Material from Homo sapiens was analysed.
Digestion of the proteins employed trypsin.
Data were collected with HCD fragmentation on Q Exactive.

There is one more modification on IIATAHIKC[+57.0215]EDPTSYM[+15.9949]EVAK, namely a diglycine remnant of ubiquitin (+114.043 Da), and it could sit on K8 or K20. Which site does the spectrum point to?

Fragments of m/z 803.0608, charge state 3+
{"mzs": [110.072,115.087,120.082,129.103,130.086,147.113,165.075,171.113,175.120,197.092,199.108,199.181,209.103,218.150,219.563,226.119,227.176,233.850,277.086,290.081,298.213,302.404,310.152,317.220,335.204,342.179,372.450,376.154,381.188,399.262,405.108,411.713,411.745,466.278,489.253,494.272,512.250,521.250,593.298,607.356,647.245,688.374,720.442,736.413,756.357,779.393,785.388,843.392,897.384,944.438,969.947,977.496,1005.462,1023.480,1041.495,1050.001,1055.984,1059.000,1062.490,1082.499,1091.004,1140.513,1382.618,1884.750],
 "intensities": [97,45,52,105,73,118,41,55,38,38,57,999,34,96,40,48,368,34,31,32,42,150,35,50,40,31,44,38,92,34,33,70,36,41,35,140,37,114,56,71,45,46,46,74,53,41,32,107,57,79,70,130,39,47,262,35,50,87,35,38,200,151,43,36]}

y1 at 147.113, y9^2+ at 521.250 and y9 at 1041.495 will fit K8 but will not fit K20. With the modification at K8, the peptide reads IIATAHIK[+114.0429]C[+57.0215]EDPTSYM[+15.9949]EVAK.

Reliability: 0.99
Assigned peaks: 147.113 -> y1, 218.150 -> y2, 317.220 -> y3, 593.298 -> y5, 756.357 -> y6, 843.392 -> y7, 944.438 -> y8, 1041.495 -> y9, 521.250 -> y9^2+, 1091.004 -> y18^2+, 227.176 -> b2, 298.213 -> b3, 399.262 -> b4, 607.356 -> b6, 720.442 -> b7, 129.103 -> y1-H2O, 130.086 -> y1-NH3, 779.393 -> y7-CH4SO, 977.496 -> y9-CH4SO, 1023.480 -> y9-H2O, 489.253 -> y9-CH4SO^2+, 512.250 -> y9-H2O^2+, 1059.000 -> y18-CH4SO^2+, 1082.499 -> y18-NH3^2+, 199.181 -> a2, 171.113 -> int(VA), 199.108 -> int(PT), 209.103 -> int(AH), 277.086 -> int(M[+15.9949]E), 290.081 -> int(C[+57.0215]E), 310.152 -> int(TAH), 376.154 -> int(M[+15.9949]EV), 381.188 -> int(ATAH), 405.108 -> int(C[+57.0215]ED), 647.245 -> int(K[+114.0429]C[+57.0215]ED), 110.072 -> imm H